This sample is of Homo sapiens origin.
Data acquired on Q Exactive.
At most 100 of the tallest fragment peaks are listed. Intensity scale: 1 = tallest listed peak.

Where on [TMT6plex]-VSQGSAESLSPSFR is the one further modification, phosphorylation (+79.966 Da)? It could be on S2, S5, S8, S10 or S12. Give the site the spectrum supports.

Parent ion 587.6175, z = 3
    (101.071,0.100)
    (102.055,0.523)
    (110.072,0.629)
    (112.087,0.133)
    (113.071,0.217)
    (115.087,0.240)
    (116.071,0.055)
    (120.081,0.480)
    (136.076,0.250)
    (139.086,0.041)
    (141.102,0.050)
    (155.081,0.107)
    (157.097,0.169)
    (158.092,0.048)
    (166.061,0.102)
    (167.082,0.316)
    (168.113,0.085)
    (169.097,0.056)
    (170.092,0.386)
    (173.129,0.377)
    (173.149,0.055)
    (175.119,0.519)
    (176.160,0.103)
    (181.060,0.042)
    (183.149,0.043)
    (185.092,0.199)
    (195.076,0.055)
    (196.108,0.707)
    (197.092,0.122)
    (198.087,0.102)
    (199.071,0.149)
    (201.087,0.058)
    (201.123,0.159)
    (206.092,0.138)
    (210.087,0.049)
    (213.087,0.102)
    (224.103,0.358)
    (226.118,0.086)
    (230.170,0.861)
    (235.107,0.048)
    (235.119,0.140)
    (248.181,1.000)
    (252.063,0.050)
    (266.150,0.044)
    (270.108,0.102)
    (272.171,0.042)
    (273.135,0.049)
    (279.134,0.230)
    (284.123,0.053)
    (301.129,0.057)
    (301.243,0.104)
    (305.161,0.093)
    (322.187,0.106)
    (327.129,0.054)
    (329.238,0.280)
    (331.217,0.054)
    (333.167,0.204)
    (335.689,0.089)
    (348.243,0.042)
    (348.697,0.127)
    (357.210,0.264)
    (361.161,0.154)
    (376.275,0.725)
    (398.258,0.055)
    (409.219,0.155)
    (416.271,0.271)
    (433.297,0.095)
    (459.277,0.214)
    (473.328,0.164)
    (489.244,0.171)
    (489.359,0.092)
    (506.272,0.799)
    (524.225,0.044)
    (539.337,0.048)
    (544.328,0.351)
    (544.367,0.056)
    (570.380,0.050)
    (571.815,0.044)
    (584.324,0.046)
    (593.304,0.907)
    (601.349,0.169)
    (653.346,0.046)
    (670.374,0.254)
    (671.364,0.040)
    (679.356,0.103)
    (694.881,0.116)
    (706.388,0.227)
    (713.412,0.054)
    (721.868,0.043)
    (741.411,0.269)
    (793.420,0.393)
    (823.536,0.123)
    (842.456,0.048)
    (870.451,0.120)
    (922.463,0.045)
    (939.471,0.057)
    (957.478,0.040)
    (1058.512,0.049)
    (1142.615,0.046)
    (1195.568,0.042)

The site is S5, that is, [TMT6plex]-VSQGS[Phospho]AESLSPSFR. Placement on S5 fits b2 at 416.271, b3 at 544.328 and b4 at 601.349; placement on S2 does not. S5, not S8, is consistent with y7 at 793.420 and y8 at 922.463. Looking at y5 at 593.304, y6 at 706.388 and y7 at 793.420, the match is with S5, not with S10.

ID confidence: 0.99
Fragment annotation: 175.119 (y1) | 322.187 (y2) | 409.219 (y3) | 506.272 (y4) | 593.304 (y5) | 706.388 (y6) | 793.420 (y7) | 922.463 (y8) | 329.238 (b1) | 416.271 (b2) | 544.328 (b3) | 601.349 (b4) | 158.092 (y1-NH3) | 305.161 (y2-NH3) | 196.108 (y3-H2O²⁺) | 489.244 (y4-NH3) | 398.258 (b2-H2O) | 584.324 (b4-NH3) | 670.374 (b5-H3PO4) | 741.411 (b6-H3PO4) | 870.451 (b7-H3PO4) | 957.478 (b8-H3PO4) | 301.243 (a1) | 101.071 (imm Q) | 102.055 (imm E) | 112.087 (imm R-NH3) | 120.081 (imm F) | 230.170 (cleaved tag)